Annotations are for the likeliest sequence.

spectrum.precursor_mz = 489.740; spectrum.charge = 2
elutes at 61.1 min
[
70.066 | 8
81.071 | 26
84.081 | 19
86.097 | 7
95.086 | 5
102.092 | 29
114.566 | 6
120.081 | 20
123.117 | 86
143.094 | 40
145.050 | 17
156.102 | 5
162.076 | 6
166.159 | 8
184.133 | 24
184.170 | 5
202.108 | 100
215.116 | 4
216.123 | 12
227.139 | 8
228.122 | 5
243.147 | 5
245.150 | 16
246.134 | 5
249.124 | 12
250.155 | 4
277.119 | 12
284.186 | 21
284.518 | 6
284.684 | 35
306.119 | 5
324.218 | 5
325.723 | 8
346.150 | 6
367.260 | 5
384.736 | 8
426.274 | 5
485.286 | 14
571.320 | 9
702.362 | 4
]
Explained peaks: 571.32 [y5], 702.36 [y6], 277.12 [b2], 249.12 [a2], 70.07 [immonium P], 86.10 [immonium L/I], 120.08 [immonium F]
Likeliest peptide: FEMPDLAR 90%
Modified residues: none; Chemical formula: C43H67N11O13S; Monoisotopic mass: 977.4641 Da; Matched intensity: 11%; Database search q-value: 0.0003; Protein match: G-rich sequence factor 1 (Esi_0003_0002, D7FVS6); Protein positions: 256-263; Measured neutral mass: 977.465 Da

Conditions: The sample material stems from Ectocarpus siliculosus. Recorded for this sample: strain: Ec32; material: histones from isolated nuclei; extract: acid-extracted histones, SDS-PAGE gel band, protease digest. Protease for the digest: trypsin. For these measurements the instrument was Q Exactive HF-X and fragmentation was done by HCD.